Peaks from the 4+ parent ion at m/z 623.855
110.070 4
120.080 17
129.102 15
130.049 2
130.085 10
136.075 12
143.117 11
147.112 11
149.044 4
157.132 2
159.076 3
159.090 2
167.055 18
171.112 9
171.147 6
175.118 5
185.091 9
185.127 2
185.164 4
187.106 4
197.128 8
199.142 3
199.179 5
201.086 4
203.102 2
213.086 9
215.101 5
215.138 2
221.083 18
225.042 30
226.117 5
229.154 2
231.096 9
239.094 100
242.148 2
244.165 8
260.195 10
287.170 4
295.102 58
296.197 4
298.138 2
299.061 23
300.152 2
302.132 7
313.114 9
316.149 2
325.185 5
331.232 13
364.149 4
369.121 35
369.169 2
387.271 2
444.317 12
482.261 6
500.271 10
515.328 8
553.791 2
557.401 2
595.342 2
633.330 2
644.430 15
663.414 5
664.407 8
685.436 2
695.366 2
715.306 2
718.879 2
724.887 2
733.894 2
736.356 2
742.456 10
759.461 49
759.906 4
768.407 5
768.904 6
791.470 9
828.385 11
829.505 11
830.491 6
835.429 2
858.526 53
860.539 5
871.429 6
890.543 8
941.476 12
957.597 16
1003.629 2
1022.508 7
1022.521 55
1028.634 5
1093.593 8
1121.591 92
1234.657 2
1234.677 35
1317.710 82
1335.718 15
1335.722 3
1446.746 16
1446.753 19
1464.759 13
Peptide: [+57.0215]-TKVHAELADVLTEAVVDSILAIK 65%; or TK[+57.0215]VHAELADVLTEAVVDSILAIK 15%
Positional isomers that this scan does not fully resolve.
Measured neutral mass: 2491.391 Da
Annotation, assuming the first: {"imm(H)": 110.070, "y1-H2O+": 129.102, "y1-NH3+": 130.085, "int. AV-CO": 143.117, "y1+": 147.112, "int. LA-CO": 157.132, "b1+": 159.076, "int. AV": 171.112, "int. VV-CO": 171.147, "int. LA": 185.127, "int. DV-CO": 187.106, "int. LT-H2O": 197.128, "int. VV": 199.142, "int. AE": 201.086, "int. TE-CO": 203.102, "int. TE-H2O": 213.086, "int. DV": 215.101, "int. LT": 215.138, "int. TE": 231.096, "y2+": 260.195, "b2+": 287.170, "int. DSI-H2O": 298.138, "int. LAD": 300.152, "int. TEA": 302.132, "int. DSI": 316.149, "y3+": 331.232, "y4+": 444.317, "y5+": 557.401, "y6+": 644.430, "y7+": 759.461, "b14++": 768.407, "b14++ isotope": 768.904, "y8+": 858.526, "y9+": 957.597, "b9+": 1022.521, "y10+": 1028.634, "a10+": 1093.593, "b10+": 1121.591, "b11+": 1234.677, "b12-H2O+": 1317.710, "b12+": 1335.722, "b13-H2O+": 1446.753, "b13+": 1464.759}

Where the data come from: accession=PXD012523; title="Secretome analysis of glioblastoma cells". The sample analysed here came from Homo sapiens. The study asks which proteins glioblastoma cells secrete under hypoxia in a PERK-dependent way. Conditioned serum-free media from LN308 cells were collected after 72 h under hypoxia or normoxia, with or without the PERK inhibitor GSK2606414, and analysed by label-free shotgun proteomics. Conditions of this sample: strain: LN308 glioblastoma cell line; material: conditioned medium (secretome); medium: serum-free DMEM; extract: ethanol-precipitated proteins, tryptic digest. Digestion: trypsin. What were the spectra measured on? Q Exactive.